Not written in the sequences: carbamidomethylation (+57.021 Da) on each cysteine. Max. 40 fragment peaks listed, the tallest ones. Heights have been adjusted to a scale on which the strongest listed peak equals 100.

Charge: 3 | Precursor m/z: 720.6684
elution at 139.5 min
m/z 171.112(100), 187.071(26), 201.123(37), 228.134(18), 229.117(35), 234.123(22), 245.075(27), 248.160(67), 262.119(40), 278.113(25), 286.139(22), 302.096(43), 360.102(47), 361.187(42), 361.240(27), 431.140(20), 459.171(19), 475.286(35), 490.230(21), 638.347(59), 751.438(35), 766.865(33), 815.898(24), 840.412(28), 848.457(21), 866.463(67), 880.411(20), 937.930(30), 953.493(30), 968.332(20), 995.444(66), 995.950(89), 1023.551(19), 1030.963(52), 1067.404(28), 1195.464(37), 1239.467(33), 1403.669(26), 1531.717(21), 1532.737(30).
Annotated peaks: b2 = 171.112, internal-AD = 187.071, internal-EV-CO = 201.123, internal-NL = 228.134, internal-EV = 229.117, internal-DE = 245.075, y2 = 248.160, internal-YN = 278.113, b3 = 286.139, internal-ADD = 302.096, internal-DDE = 360.102, y3 = 361.240, internal-ADDE = 431.140, internal-DDEV = 459.171, y4 = 475.286, y5 = 638.347, y6 = 751.438, y15(2+) = 815.898, y7-H2O = 848.457, y7 = 866.463, y16(2+) = 880.411, y17(2+) = 937.930, y18(2+) = 995.444, y18(2+) isotope = 995.950, y19(2+) = 1030.963, b10 = 1067.404, b12 = 1195.464, y14 = 1531.717
Best hit: VADDEVETGEAGVDIYNLTK and a sodium ion in place of a proton (+21.982 Da), position not fixed by the fragments (confidence 90%)
Species: Pseudomonas aeruginosa
Observed mass: 2158.983 Da

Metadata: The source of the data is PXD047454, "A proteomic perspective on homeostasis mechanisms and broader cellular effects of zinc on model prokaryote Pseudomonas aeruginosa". The biological material was derived from Pseudomonas aeruginosa PAO1. Sample details: material: cells; medium: M9 minimal medium; time: 16 h (mid-log phase). Proteins were cut into peptides with trypsin. Mass spectrometer: Q Exactive.